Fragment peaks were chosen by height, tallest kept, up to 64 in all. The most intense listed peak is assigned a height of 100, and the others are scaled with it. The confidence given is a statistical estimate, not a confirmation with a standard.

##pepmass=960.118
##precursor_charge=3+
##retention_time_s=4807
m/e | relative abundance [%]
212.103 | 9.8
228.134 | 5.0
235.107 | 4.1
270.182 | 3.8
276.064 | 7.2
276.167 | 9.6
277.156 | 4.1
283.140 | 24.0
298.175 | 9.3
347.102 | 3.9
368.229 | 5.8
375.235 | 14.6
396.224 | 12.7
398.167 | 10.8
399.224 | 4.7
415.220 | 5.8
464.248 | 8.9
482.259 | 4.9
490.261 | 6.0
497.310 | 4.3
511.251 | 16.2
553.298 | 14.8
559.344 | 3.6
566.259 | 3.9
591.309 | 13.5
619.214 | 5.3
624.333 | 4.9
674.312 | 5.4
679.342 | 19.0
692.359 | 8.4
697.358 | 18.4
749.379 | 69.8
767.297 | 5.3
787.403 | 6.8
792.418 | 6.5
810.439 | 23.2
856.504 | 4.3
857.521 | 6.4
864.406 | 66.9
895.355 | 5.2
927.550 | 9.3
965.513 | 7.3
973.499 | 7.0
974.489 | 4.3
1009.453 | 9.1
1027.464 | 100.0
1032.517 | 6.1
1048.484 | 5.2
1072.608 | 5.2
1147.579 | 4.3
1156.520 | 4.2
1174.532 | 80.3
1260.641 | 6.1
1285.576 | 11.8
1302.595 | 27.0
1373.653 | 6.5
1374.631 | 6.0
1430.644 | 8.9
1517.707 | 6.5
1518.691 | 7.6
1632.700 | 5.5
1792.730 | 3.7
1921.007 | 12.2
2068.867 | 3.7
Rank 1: SVIDPNAIYLC(cam)DSGAQFYDGTTDVTR (confidence 90%)
Modified residues: carbamidomethylation on C11 | Molecular formula: C124H188N32O45S | Calculated mass: 2877.3127 Da | Bonds covered: 19 of 25 | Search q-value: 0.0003 | From protein: Probable Xaa-Pro aminopeptidase P (SMACR_08089, A0A8S8ZKU6) | Species: Sordaria macrospora | Neutral mass: 2877.332 Da | Order taken from the database: S1-D4, P5-A7, T25-R26
Ions assigned: int(PN) 212.103, int(C(cam)D) 276.064, y2 276.167, int(IY) 277.156, int(PNA) 283.140, y3 375.235, int(PNAI) 396.224, int(DPNA) 398.167, b4 415.220, y4 490.261, y5 591.309, b7-H2O 679.342, y6 692.359, b7 697.358, y7 749.379, b8-H2O 792.418, b8 810.439, y8 864.406, b9 973.499, y9-H2O 1009.453, y9 1027.464, y10-H2O 1156.520, y10 1174.532, y11-NH3 1285.576, y11 1302.595, y12 1373.653, y13 1430.644, y14 1517.707, y15 1632.700, y16 1792.730, y18 2068.867

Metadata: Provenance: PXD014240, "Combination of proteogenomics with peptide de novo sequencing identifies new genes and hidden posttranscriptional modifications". Origin (species): Sordaria macrospora. Digested with trypsin.